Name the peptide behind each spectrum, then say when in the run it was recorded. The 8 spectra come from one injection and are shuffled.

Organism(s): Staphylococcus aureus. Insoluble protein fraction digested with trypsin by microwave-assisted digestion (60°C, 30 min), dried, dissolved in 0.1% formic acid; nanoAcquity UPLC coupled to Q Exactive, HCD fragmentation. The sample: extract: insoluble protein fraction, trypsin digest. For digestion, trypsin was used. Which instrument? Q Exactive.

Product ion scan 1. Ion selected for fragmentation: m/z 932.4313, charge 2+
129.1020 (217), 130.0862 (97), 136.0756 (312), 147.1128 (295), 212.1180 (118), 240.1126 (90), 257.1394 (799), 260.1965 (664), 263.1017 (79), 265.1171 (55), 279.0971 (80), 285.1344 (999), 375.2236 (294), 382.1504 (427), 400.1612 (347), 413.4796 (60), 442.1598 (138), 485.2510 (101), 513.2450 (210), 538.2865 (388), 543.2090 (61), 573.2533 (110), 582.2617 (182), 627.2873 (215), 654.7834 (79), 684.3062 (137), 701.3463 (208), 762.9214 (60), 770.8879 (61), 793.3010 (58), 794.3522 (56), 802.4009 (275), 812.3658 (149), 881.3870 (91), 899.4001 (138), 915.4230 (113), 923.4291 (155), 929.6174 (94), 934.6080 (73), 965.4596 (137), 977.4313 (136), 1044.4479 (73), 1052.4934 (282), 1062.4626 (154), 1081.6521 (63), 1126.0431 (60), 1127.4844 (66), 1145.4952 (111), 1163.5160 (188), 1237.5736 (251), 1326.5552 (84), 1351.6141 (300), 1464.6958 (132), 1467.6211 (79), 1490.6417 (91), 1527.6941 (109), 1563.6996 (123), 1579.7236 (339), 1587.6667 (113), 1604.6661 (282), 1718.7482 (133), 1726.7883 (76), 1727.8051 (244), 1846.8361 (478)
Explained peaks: [(147.1128, "y1"), (260.1965, "y2"), (375.2236, "y3"), (538.2865, "y4"), (701.3463, "y5"), (802.4009, "y6"), (965.4596, "y7"), (1052.4934, "y8"), (1237.5736, "y10"), (1351.6141, "y11"), (1464.6958, "y12"), (1579.7236, "y13"), (1726.7883, "y14"), (285.1344, "b2"), (400.1612, "b3"), (513.2450, "b4"), (627.2873, "b5"), (684.3062, "b6"), (812.3658, "b7"), (899.4001, "b8"), (1062.4626, "b9"), (1163.5160, "b10"), (582.2617, "b10 2+"), (1604.6661, "b13"), (129.1020, "y1-H2O"), (130.0862, "y1-NH3"), (382.1504, "b3-H2O"), (794.3522, "b7-H2O"), (881.3870, "b8-H2O"), (1044.4479, "b9-H2O"), (1145.4952, "b10-H2O"), (573.2533, "b10-H2O 2+"), (654.7834, "b11-H2O 2+"), (257.1394, "a2"), (485.2510, "a4"), (923.4291, "parent-H2O 2+"), (263.1017, "int(FD)"), (265.1171, "int(YT)"), (279.0971, "int(YD)"), (442.1598, "int(YYD)"), (543.2090, "int(TYYD)"), (136.0756, "imm Y")]
Assignment: HFDLNGQSYTYYDLK
Confidence: high
Recorded at 49.8 min

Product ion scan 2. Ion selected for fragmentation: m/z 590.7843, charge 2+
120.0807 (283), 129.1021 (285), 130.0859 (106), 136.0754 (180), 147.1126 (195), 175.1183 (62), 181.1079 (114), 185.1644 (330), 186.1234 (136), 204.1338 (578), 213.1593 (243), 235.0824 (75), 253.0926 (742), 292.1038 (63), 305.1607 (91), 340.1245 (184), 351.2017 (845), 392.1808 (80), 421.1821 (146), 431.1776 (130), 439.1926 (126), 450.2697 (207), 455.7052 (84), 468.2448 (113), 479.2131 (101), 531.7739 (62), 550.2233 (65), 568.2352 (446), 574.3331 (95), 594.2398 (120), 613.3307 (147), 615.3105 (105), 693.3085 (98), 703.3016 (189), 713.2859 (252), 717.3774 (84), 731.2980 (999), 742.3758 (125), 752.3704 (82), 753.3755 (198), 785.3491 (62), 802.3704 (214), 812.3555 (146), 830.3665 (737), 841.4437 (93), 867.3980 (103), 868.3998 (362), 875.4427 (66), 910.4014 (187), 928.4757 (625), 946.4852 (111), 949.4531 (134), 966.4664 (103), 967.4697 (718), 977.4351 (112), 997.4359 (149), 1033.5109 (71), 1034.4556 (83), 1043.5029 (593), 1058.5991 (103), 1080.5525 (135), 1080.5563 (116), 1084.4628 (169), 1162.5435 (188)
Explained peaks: [(147.1126, "y1"), (204.1338, "y2"), (351.2017, "y3"), (450.2697, "y4"), (613.3307, "y5"), (742.3758, "y6"), (841.4437, "y7"), (928.4757, "y8"), (1043.5029, "y9"), (253.0926, "b2"), (340.1245, "b3"), (439.1926, "b4"), (568.2352, "b5"), (731.2980, "b6"), (830.3665, "b7"), (977.4351, "b8"), (1034.4556, "b9"), (129.1021, "y1-H2O"), (130.0859, "y1-NH3"), (186.1234, "y2-H2O"), (235.0824, "b2-H2O"), (421.1821, "b4-H2O"), (550.2233, "b5-H2O"), (713.2859, "b6-H2O"), (812.3555, "b7-H2O"), (703.3016, "a6"), (802.3704, "a7"), (392.1808, "int(VEY)"), (431.1776, "int(DSVE)"), (479.2131, "int(SVEY)"), (120.0807, "imm F"), (136.0754, "imm Y")]
Assignment: HDSVEYVFGK
Confidence: high
Recorded at 36.1 min

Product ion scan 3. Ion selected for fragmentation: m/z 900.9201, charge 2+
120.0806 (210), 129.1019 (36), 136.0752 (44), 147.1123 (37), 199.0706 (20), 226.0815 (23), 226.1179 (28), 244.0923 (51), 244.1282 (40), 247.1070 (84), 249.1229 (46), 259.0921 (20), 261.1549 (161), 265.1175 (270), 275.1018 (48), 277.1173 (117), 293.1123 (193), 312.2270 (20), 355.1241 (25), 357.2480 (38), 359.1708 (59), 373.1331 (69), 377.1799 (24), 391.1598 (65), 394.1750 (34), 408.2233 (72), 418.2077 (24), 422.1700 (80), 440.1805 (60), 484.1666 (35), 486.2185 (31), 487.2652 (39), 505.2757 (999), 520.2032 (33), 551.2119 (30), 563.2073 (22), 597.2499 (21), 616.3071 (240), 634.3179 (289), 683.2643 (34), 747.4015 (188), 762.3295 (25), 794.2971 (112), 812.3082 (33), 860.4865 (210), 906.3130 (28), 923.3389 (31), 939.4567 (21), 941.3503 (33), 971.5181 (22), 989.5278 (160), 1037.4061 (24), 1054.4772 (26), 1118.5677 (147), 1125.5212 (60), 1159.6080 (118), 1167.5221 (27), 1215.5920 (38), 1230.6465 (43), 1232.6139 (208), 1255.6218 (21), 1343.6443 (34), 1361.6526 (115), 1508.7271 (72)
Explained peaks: [(147.1123, "y1"), (261.1549, "y2"), (408.2233, "y3"), (505.2757, "y4"), (634.3179, "y5"), (747.4015, "y6"), (860.4865, "y7"), (989.5278, "y8"), (1118.5677, "y9"), (1232.6139, "y10"), (1361.6526, "y11"), (1508.7271, "y12"), (293.1123, "b2"), (440.1805, "b3"), (683.2643, "b5"), (812.3082, "b6"), (941.3503, "b7"), (1167.5221, "b9"), (129.1019, "y1-H2O"), (244.1282, "y2-NH3"), (487.2652, "y4-H2O"), (616.3071, "y5-H2O"), (971.5181, "y8-H2O"), (1215.5920, "y10-NH3"), (1343.6443, "y11-H2O"), (275.1018, "b2-H2O"), (422.1700, "b3-H2O"), (551.2119, "b4-H2O"), (794.2971, "b6-H2O"), (923.3389, "b7-H2O"), (1037.4061, "b8-NH3"), (265.1175, "a2"), (226.0815, "int(EN-H2O)"), (244.0923, "int(EN)"), (249.1229, "int(FE-CO)"), (259.0921, "int(EE)"), (277.1173, "int(FE)"), (355.1241, "int(ENE-H2O)"), (359.1708, "int(PFN)"), (373.1331, "int(ENE)"), (391.1598, "int(FEN)"), (486.2185, "int(NEEL)"), (520.2032, "int(FENE)"), (120.0806, "imm F"), (136.0752, "imm Y")]
Assignment: EYFENEELIEPFNK
Confidence: high
Recorded at 61.3 min

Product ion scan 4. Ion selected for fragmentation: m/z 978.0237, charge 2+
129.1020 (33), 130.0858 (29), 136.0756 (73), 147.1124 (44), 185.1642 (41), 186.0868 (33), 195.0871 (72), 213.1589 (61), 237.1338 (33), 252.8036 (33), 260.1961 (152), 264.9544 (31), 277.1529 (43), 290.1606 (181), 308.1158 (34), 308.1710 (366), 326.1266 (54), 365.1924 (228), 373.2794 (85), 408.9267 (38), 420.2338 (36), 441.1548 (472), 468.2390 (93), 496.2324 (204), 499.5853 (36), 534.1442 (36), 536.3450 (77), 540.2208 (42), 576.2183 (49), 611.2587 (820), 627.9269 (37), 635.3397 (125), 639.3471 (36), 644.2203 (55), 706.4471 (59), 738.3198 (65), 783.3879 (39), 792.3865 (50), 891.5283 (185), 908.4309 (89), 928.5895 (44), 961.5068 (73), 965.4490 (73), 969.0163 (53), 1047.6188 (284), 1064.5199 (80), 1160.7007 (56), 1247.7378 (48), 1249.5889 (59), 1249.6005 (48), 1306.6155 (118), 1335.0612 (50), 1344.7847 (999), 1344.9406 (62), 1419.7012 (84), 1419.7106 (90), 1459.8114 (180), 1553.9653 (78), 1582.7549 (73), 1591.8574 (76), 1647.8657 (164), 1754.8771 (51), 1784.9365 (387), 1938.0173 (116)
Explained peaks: [(147.1124, "y1"), (260.1961, "y2"), (373.2794, "y3"), (536.3450, "y4"), (706.4471, "y6"), (891.5283, "y8"), (1047.6188, "y10"), (1160.7007, "y11"), (1247.7378, "y12"), (1344.7847, "y13"), (1459.8114, "y14"), (1647.8657, "y16"), (1784.9365, "y17"), (308.1710, "b3"), (365.1924, "b4"), (496.2324, "b5"), (611.2587, "b6"), (908.4309, "b9"), (965.4490, "b10"), (1064.5199, "b11"), (1249.6005, "b13"), (1306.6155, "b14"), (1419.7012, "b15"), (1582.7549, "b16"), (129.1020, "y1-H2O"), (130.0858, "y1-NH3"), (290.1606, "b3-H2O"), (468.2390, "a5"), (969.0163, "parent-H2O 2+"), (186.0868, "int(NA)"), (195.0871, "int(HG)"), (237.1338, "int(VH)"), (277.1529, "int(LY)"), (326.1266, "int(HGM)"), (441.1548, "int(HGMD)"), (136.0756, "imm Y")]
Assignment: AVHGMDPSIGVNAGLYLLK
Confidence: high
Recorded at 66.0 min

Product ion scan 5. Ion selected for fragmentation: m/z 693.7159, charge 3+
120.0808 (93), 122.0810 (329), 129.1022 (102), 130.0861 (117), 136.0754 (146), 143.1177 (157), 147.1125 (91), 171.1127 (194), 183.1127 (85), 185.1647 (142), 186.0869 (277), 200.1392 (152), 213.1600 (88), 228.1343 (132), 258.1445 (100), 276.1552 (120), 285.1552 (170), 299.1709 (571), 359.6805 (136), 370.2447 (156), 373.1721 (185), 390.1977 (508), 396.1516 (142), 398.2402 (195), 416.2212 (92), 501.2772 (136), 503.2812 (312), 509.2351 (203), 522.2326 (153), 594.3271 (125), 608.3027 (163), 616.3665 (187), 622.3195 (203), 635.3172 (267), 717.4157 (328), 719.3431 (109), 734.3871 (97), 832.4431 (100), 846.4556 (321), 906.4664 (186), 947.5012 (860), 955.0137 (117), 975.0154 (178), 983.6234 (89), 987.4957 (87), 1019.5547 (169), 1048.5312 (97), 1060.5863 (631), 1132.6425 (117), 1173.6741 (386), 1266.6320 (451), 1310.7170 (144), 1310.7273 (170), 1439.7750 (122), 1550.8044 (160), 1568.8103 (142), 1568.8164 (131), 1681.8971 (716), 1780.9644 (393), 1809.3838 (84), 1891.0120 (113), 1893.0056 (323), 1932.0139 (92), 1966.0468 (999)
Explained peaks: [(147.1125, "y1"), (276.1552, "y2"), (390.1977, "y3"), (503.2812, "y4"), (616.3665, "y5"), (717.4157, "y6"), (846.4556, "y7"), (947.5012, "y8"), (1060.5863, "y9"), (1173.6741, "y10"), (1310.7273, "y11"), (1439.7750, "y12"), (1568.8164, "y13"), (1681.8971, "y14"), (1780.9644, "y15"), (594.3271, "y15 3+"), (955.0137, "y16 2+"), (1966.0468, "y17"), (171.1127, "b2"), (299.1709, "b3"), (398.2402, "b4"), (906.4664, "b8"), (1019.5547, "b9"), (1132.6425, "b10"), (129.1022, "y1-H2O"), (130.0861, "y1-NH3"), (258.1445, "y2-H2O"), (373.1721, "y3-NH3"), (1550.8044, "y13-H2O"), (832.4431, "y14-H2O 2+"), (1891.0120, "y16-H2O"), (975.0154, "y17-NH3 2+"), (501.2772, "b9-H2O 2+"), (143.1177, "a2"), (370.2447, "a4"), (185.1647, "int(VI-CO)"), (186.0869, "int(GQ)"), (200.1392, "int(QV-CO)"), (213.1600, "int(VI)"), (228.1343, "int(QV)"), (285.1552, "int(GQV)"), (396.1516, "int(EEH)"), (509.2351, "int(IEEH)")]
Assignment: IGQVIEEHLLTETLINEK
Confidence: high
Recorded at 62.8 min

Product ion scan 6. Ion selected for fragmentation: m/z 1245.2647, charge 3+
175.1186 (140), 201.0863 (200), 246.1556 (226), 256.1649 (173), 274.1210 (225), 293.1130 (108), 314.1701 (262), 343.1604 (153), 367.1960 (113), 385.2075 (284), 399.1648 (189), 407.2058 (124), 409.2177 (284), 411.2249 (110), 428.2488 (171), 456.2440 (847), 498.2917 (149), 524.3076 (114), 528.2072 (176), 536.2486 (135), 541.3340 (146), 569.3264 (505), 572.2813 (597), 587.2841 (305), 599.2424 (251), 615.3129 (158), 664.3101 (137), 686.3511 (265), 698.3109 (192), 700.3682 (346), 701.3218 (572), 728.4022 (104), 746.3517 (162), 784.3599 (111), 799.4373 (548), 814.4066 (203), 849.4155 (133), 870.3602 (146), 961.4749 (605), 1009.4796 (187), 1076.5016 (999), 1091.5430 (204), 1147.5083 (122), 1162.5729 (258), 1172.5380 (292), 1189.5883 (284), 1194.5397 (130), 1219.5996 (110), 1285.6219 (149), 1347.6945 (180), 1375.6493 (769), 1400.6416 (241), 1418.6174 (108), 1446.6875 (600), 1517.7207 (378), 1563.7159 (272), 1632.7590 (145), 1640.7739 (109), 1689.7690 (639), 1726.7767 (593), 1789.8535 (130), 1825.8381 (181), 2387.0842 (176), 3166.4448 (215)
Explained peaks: [(175.1186, "y1"), (246.1556, "y2"), (409.2177, "y3"), (572.2813, "y4"), (701.3218, "y5"), (814.4066, "y6"), (961.4749, "y7"), (1076.5016, "y8"), (1189.5883, "y9"), (1375.6493, "y11"), (1446.6875, "y12"), (1517.7207, "y13"), (1632.7590, "y14"), (1689.7690, "y15"), (2387.0842, "y21"), (201.0863, "b2"), (314.1701, "b3"), (385.2075, "b4"), (456.2440, "b5"), (569.3264, "b6"), (700.3682, "b7"), (799.4373, "b8"), (1091.5430, "b10"), (1162.5729, "b11"), (1219.5996, "b12"), (1347.6945, "b13"), (367.1960, "b4-H2O"), (428.2488, "a5"), (541.3340, "a6"), (256.1649, "int(IAA)"), (293.1130, "int(YE)"), (343.1604, "int(AVGD)"), (399.1648, "int(PWD)"), (528.2072, "int(PWDE)"), (599.2424, "int(PWDEA)"), (698.3109, "int(PWDEAV)")]
Assignment: AEIAAIMVYEAGKPWDEAVGDAAEGIDFIEYYAR
Confidence: high
Recorded at 99.6 min

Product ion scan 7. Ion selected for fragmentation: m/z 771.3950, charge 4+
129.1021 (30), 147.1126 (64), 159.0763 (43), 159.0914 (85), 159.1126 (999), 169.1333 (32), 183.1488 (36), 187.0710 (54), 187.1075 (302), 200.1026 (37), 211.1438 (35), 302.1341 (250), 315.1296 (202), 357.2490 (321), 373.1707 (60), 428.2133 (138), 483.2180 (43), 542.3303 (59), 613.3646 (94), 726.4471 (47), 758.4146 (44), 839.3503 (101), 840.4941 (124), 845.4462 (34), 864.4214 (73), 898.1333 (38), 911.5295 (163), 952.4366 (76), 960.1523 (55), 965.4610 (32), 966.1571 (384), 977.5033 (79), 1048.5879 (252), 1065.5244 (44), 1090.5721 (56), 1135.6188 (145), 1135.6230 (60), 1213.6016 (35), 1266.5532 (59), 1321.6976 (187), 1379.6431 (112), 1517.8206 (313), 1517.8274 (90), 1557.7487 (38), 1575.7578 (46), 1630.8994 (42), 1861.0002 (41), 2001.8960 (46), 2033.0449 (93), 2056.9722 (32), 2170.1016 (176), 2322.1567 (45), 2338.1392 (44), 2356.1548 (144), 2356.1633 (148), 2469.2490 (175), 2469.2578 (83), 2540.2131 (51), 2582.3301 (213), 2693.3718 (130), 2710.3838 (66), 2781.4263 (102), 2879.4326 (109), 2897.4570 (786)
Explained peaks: [(147.1126, "y1"), (357.2490, "y3"), (542.3303, "y5"), (613.3646, "y6"), (726.4471, "y7"), (840.4941, "y8"), (911.5295, "y9"), (1048.5879, "y10"), (1135.6230, "y11"), (1321.6976, "y12"), (1517.8206, "y14"), (1630.8994, "y15"), (1861.0002, "y17"), (2033.0449, "y19"), (2170.1016, "y20"), (2356.1633, "y22"), (2469.2490, "y23"), (2582.3301, "y24"), (2710.3838, "y25"), (2781.4263, "y26"), (966.1571, "y27 3+"), (187.1075, "b2"), (302.1341, "b3"), (373.1707, "b4"), (129.1021, "y1-H2O"), (2338.1392, "y22-H2O"), (2693.3718, "y25-NH3"), (2879.4326, "y27-NH3"), (483.2180, "b5-H2O"), (965.4610, "b18-H2O 2+"), (159.1126, "a2"), (159.0763, "int(DA-CO)"), (183.1488, "int(LP-CO)"), (187.0710, "int(DA)"), (200.1026, "int(AQ)"), (211.1438, "int(LP)"), (315.1296, "int(DAQ)"), (428.2133, "int(DAQI)"), (159.0914, "imm W")]
Assignment: SVDAQIIGEHGDTELPVWSHANIAGQPLK
Confidence: high
Likely interfering peptide: LAHEINADLIMSGTSGLNAVER (3+), giving y7 758.4146, y8 845.4462, b8 864.4214, b9 977.5033
Recorded at 59.4 min

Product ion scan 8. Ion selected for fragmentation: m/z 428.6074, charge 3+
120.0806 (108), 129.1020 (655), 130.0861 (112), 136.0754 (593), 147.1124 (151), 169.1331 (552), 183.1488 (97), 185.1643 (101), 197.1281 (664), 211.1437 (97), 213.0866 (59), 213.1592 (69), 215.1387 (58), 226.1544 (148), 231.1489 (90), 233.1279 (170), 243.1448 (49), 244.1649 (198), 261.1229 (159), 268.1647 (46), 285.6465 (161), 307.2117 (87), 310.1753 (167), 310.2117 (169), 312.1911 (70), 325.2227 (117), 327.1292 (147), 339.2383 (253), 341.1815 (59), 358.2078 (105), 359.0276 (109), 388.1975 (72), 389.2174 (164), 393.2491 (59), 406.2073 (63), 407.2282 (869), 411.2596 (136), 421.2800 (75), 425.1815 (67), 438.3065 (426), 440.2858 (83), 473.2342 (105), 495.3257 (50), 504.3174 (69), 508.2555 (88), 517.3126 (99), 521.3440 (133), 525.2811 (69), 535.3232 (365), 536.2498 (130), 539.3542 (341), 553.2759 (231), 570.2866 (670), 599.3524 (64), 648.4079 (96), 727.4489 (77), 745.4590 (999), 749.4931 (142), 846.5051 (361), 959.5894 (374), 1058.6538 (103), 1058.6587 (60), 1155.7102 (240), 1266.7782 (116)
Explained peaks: [(147.1124, "y1"), (310.1753, "y2"), (407.2282, "y3"), (535.3232, "y4"), (268.1647, "y4 2+"), (648.4079, "y5"), (745.4590, "y6"), (846.5051, "y7"), (959.5894, "y8"), (1058.6587, "y9"), (1155.7102, "y10"), (226.1544, "b2"), (325.2227, "b3"), (438.3065, "b4"), (539.3542, "b5"), (749.4931, "b7"), (129.1020, "y1-H2O"), (130.0861, "y1-NH3"), (389.2174, "y3-H2O"), (517.3126, "y4-H2O"), (307.2117, "b3-H2O"), (421.2800, "b4-NH3"), (211.1437, "b4-NH3 2+"), (521.3440, "b5-H2O"), (169.1331, "int(PV-CO)"), (185.1643, "int(VI-CO)"), (197.1281, "int(PV)"), (213.1592, "int(VI)"), (215.1387, "int(IT)"), (233.1279, "int(PY-CO)"), (261.1229, "int(PY)"), (310.2117, "int(PVI)"), (312.1911, "int(ITP)"), (339.2383, "int(PIK)"), (411.2596, "int(PVIT)"), (440.2858, "int(TPIK)"), (599.3524, "int(PIKPY)"), (136.0754, "imm Y")]
Assignment: KPVITPIKPYK
Confidence: high
Recorded at 28.4 min